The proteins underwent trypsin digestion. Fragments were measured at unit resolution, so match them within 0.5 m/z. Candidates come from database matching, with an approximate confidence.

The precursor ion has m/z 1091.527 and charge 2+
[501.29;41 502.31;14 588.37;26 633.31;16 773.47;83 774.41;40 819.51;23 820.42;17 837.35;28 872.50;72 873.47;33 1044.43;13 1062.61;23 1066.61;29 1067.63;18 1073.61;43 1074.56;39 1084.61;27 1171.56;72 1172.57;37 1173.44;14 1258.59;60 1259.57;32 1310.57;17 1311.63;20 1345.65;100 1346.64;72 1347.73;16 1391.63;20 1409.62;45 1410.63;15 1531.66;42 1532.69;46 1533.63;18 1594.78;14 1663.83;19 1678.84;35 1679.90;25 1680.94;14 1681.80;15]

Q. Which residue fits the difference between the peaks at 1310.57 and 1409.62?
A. With a residue mass of 99.07, valine (V) matches the gap of 99.05.

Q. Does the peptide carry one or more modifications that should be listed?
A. The answer is no.

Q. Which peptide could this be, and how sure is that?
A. {"TPASFFWSSSPDVGQSPSLGK": "99%"}

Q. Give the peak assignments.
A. 501.29 is y5, 588.37 is y6, 773.47 is y8, 872.50 is y9, 1084.61 is y11, 1171.56 is y12, 1258.59 is y13, 1345.65 is y14, 1531.66 is y15, 1678.84 is y16, 837.35 is b7, 1310.57 is b12, 1409.62 is b13, 1594.78 is b15, 1066.61 is y11-H2O, 633.31 is b6-H2O, 819.51 is b7-H2O, 1391.63 is b13-H2O, 1663.83 is b16-H2O, 502.31 is y5 13C, 774.41 is y8 13C, 873.47 is y9 13C, 1067.63 is y11-H2O 13C, 1172.57 is y12 13C, 1259.57 is y13 13C, 1346.64 is y14 13C, 1410.63 is b13 13C, 1532.69 is y15 13C, 1679.90 is y16 13C

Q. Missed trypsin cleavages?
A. The peptide contains none.

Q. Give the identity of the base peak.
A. m/z 1345.65: y14, the last 14 residues (SSSPDVGQSPSLGK), charge 1+.

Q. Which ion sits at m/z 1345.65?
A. At m/z 1345.65: y14, corresponding to the last 14 residues (SSSPDVGQSPSLGK), charge 1+.

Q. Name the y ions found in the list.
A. y5, y6, y8, y9, y11, y12, y13, y14, y15 and y16.